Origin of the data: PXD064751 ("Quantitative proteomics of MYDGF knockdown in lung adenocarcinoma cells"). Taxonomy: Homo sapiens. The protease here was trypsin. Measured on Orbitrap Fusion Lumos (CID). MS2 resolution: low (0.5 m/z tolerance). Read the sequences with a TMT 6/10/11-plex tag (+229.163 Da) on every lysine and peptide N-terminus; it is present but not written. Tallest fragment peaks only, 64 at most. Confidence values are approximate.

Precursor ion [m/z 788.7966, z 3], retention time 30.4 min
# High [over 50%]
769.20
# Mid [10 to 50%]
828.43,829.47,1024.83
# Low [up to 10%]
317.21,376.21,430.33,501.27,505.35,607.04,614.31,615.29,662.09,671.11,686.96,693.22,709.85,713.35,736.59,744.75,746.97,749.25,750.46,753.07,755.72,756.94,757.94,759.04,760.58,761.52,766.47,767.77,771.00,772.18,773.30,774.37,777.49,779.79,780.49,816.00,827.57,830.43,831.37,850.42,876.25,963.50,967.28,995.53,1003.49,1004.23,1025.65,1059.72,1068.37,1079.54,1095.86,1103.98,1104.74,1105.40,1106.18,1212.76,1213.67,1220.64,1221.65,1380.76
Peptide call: EAAIVDPVQPQKVVDAAR [99%]
Modified residues: only the fixed ones
Molecular formula: C99[13C]8H180N26[15N]2O31
Calculated monoisotopic mass: 2363.3578 Da
Precursor mass error: +4.3 ppm
Intensity explained: 65%
Bond coverage: 7 of 17
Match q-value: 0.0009
Protein: Hydroxyacylglutathione hydrolase, mitochondrial (HAGH, Q16775)
Species: Homo sapiens
Neutral mass: 2363.368 Da
Assignments: y3 = 317.21 | y9 = 1212.76 | y9++ = 607.04 | y10++ = 671.11 | y12++ = 769.20 | b3 = 501.27 | b4 = 614.31 | b5 = 713.35 | b6 = 828.43 | b15++ = 1024.83 | b4 M+1 = 615.29 | b6 M+1 = 829.47 | y9 M+1 = 1213.67